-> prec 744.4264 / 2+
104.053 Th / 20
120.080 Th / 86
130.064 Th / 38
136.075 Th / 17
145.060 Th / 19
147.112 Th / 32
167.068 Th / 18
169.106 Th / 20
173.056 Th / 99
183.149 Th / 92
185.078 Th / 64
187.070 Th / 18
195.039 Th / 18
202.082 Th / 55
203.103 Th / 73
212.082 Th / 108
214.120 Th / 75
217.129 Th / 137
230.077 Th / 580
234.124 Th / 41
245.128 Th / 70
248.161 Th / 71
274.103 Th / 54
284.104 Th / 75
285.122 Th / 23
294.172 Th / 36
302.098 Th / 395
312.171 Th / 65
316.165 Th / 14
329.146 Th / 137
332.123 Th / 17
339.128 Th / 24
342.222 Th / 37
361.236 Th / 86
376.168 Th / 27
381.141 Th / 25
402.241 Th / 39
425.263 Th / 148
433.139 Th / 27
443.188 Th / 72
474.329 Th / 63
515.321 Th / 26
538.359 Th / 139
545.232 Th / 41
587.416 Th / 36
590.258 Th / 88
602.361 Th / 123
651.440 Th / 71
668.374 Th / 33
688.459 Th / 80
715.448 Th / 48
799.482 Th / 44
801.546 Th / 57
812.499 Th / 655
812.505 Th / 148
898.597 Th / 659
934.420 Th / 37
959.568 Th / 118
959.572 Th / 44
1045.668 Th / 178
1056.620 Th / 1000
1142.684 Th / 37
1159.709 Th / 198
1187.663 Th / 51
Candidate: DNVNFPITLIITK, 99%
Molecular formula: C69H114N16O20 | Calculated monoisotopic mass: 1486.8395 Da | Mass error: -0.9 ppm | Share of listed intensity explained: 38% | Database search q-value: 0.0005 | Observed mass: 1486.838 Da
Ion assignments: 120.080: immonium F; 147.112: y1; 202.082: a2; 230.077: b2; 248.161: y2; 329.146: b3; 443.188: b4; 474.329: y4; 538.359: internal PITLI; 587.416: y5; 590.258: b5; 651.440: internal PITLII; 688.459: y6; 801.546: y7; 898.597: y8; 1045.668: y9; 1142.684: y10-17; 1159.709: y10

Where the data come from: Digestion: trypsin.